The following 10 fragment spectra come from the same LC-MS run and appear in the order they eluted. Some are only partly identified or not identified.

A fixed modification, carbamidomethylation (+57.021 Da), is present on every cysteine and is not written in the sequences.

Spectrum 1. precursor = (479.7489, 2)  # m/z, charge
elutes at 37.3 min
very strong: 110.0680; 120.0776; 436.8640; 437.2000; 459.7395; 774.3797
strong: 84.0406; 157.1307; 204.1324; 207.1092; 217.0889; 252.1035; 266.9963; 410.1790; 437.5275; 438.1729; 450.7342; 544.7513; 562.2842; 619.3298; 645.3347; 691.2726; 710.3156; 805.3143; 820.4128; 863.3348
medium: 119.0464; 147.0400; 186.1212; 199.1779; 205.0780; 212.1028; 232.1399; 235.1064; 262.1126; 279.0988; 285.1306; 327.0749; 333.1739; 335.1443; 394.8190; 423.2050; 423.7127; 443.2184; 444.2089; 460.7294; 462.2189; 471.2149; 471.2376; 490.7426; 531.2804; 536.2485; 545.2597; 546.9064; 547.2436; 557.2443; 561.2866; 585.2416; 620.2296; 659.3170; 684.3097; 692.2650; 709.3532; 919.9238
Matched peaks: 232.1399 is y2 +GR, 645.3347 is y6, 774.3797 is y7 +E, 443.2184 is b4, 709.3532 is b7-H2O, 157.1307 is a2, 471.2376 is parent-NH3(2+)
Hits: {"ALEENGLGR": "90%"}

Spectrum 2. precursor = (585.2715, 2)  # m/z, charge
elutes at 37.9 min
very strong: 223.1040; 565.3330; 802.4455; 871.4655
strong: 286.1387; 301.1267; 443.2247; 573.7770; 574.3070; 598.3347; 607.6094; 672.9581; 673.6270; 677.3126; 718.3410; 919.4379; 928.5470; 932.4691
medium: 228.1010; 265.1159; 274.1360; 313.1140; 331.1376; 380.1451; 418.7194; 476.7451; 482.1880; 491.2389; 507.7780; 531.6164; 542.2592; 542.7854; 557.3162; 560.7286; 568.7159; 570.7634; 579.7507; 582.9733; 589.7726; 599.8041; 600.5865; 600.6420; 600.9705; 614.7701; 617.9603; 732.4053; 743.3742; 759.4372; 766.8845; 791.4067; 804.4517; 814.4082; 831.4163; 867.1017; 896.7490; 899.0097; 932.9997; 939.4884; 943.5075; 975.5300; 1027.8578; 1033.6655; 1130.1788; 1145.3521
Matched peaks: 491.2389 is y4, 677.3126 is y6 +GE, 919.4379 is y8 +EL, 380.1451 is b3 +SYE, 223.1040 is a2
Hits: {"SYELGENETK": "90%"}

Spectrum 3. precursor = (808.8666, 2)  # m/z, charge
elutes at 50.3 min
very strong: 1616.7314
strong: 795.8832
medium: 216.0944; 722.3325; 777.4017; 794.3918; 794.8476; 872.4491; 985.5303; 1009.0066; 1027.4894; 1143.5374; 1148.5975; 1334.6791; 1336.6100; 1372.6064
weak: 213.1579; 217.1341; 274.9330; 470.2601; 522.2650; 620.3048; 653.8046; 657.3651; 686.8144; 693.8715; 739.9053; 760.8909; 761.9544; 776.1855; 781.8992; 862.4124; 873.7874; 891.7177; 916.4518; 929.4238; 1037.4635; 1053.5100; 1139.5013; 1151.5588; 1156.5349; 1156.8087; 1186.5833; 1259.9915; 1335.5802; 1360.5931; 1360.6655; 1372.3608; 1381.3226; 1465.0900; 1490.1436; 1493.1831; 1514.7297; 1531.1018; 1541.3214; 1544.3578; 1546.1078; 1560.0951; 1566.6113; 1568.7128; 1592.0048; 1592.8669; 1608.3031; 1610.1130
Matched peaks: 1027.4894 is y8, 1156.5349 is y9 +E, 1372.6064 is y11 +SE, 686.8144 is y11(2+), 1139.5013 is y9-NH3, 217.1341 is a2, 1616.7314 is parent
Hits: {"MISEEVNENNFYK": "90%"}

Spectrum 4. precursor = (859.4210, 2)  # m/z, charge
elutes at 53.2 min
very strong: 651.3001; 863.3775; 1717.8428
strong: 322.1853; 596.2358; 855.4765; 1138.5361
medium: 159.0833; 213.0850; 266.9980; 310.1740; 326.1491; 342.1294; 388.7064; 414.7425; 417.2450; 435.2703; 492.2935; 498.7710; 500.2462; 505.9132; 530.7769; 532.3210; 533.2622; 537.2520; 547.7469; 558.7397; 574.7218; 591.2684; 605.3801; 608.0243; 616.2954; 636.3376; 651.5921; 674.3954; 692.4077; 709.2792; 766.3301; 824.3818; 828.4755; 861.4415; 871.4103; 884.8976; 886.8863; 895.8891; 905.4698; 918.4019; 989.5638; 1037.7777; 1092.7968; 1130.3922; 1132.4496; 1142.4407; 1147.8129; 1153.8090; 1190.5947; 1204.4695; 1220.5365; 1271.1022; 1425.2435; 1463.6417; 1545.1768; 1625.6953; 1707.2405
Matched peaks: 310.1740 is y2 +YK, 651.3001 is y5 +PED, 766.3301 is y6 +D, 863.3775 is y7 +P, 322.1853 is b3 +IAH, 435.2703 is b4 +L, 692.4077 is b7 +ISG, 855.4765 is b8 +Y, 674.3954 is b7-H2O, 1717.8428 is parent, 342.1294 is int DPE
Hits: {"IAHLISGYPDPEDYK": "99%"}

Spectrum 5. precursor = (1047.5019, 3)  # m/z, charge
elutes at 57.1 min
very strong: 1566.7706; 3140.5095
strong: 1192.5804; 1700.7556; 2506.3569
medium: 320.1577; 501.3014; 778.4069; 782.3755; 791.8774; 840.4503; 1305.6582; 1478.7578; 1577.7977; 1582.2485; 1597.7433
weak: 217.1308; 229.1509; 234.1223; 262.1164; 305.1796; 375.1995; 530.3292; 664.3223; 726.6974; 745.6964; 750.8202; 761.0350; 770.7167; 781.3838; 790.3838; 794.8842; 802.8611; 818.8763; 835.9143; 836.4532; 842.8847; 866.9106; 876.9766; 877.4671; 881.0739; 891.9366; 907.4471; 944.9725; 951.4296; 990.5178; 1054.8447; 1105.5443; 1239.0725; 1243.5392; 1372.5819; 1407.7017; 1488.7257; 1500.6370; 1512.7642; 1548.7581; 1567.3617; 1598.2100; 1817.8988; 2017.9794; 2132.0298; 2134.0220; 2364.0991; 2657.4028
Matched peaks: 305.1796 is y3 +TGK, 501.3014 is y5 +PV, 778.4069 is y7 +NY, 907.4471 is y8 +E, 835.9143 is b14(2+), 1817.8988 is b15 +F, 944.9725 is b16(2+) +A, 2017.9794 is b17 +E, 1239.0725 is b21(2+)
Hits: {"LEDLDYKPKPIDENFAEDTENYPVTGK": "90%"}

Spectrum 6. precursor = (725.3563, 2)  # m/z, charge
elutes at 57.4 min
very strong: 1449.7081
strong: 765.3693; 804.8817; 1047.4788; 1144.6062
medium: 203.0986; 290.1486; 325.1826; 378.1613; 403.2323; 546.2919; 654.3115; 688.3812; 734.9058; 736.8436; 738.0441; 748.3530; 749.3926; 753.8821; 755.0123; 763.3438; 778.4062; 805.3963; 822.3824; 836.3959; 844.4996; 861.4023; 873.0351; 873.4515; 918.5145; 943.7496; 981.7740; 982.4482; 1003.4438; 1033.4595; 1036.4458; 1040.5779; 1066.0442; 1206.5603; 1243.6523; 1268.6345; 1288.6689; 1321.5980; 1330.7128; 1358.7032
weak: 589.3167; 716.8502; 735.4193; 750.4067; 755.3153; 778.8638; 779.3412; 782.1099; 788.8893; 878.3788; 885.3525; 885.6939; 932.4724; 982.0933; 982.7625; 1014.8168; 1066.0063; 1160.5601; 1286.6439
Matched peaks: 861.4023 is y8, 1047.4788 is y9 +W, 1160.5601 is y10 +I, 654.3115 is y11(2+) +F, 290.1486 is b3 +AAF, 403.2323 is b4 +I, 589.3167 is b5 +W, 688.3812 is b6 +V, 716.8502 is parent-NH3(2+), 1449.7081 is parent
Hits: {"AAFIWVGENGEEK": "90%"}

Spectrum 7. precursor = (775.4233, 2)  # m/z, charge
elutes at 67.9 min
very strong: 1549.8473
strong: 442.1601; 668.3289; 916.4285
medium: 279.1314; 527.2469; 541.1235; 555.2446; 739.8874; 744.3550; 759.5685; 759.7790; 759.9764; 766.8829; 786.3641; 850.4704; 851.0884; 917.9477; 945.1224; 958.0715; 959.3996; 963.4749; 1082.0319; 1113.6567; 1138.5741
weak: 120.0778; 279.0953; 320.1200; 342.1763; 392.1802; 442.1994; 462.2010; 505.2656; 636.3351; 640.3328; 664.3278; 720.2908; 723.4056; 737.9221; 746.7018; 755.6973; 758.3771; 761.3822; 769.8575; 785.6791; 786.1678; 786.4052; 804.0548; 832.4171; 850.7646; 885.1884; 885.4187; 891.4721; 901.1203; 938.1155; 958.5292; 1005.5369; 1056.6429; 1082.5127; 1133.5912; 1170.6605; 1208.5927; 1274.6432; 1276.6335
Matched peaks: 1056.6429 is y10, 1113.6567 is y11 +G, 664.3278 is b7, 761.3822 is b8 +P, 320.1200 is b3-H2O, 636.3351 is a7, 1549.8473 is parent
Hits: {"YSSVGGIPITDLLSK": "90%"}

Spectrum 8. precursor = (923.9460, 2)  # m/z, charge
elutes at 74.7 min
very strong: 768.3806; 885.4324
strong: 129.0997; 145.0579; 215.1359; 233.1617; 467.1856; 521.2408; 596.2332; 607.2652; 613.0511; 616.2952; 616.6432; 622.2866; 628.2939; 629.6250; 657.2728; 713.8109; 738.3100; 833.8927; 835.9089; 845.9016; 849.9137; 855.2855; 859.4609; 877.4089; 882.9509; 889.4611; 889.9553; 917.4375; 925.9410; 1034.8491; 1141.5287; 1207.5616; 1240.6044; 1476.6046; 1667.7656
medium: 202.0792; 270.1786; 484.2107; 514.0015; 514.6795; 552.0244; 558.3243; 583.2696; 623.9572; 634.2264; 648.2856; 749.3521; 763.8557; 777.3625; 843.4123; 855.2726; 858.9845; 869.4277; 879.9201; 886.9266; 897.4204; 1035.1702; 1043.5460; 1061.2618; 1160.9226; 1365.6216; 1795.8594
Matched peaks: 607.2652 is y6, 738.3100 is y7 +M, 1207.5616 is y11, 845.9016 is y16(2+), 886.9266 is y17-NH3(2+)
Hits: {"GVDPGTIIDQIMGNSSDK": "60%", "another sequence or form": "40%"}

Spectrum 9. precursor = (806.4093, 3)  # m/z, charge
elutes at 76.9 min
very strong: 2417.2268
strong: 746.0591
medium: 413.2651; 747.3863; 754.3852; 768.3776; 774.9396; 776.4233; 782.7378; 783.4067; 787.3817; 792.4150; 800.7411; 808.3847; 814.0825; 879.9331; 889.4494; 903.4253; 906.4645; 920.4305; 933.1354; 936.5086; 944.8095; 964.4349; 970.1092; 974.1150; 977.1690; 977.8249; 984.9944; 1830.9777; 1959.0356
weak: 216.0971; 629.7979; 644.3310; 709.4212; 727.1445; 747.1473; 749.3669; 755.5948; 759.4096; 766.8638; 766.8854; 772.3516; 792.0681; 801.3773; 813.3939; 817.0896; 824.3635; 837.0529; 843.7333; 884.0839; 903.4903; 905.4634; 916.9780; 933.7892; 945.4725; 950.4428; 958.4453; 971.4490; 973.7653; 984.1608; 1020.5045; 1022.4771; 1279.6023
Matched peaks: 644.3310 is y5, 1830.9777 is y16, 1959.0356 is y17 +Q, 800.7411 is parent-NH3(3+), 2417.2268 is parent
Hits: {"ESELQEVVQLVGYDALPDREK": "60%", "another sequence or form": "40%"}

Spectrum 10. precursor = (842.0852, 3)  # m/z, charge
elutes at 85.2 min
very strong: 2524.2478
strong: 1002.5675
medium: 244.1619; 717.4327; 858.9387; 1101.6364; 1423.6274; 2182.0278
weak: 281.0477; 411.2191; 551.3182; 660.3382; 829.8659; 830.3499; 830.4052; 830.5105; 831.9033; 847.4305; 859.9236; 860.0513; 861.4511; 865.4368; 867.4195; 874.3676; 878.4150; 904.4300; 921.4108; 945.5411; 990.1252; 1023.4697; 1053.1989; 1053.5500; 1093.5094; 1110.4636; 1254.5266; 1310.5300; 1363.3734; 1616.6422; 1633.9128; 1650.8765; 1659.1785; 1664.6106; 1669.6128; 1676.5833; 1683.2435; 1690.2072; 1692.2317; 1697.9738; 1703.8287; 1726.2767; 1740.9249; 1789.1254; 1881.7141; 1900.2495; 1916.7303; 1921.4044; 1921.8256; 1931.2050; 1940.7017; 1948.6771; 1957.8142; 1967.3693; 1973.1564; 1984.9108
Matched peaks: 244.1619 is y2 +PK, 717.4327 is y6, 830.5105 is y7 +L, 945.5411 is y8 +D, 1002.5675 is y9 +G, 1101.6364 is y10 +V, 551.3182 is y10(2+), 411.2191 is b4, 1310.5300 is b11, 1423.6274 is b12 +I, 2182.0278 is b19, 2524.2478 is parent
Hits: {"EAPIFQECDYGIVGDLFQVVPK": "90%"}

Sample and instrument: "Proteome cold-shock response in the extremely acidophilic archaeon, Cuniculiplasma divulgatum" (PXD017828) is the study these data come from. The sample is from Cuniculiplasma divulgatum. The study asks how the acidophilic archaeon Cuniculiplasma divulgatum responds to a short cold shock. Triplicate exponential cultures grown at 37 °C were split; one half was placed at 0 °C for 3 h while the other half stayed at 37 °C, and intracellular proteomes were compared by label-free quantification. Experimental condition: strain: S5 (JCM 30642T); material: cells; medium: modified DSMZ medium 88. Peptides were produced with trypsin as the protease.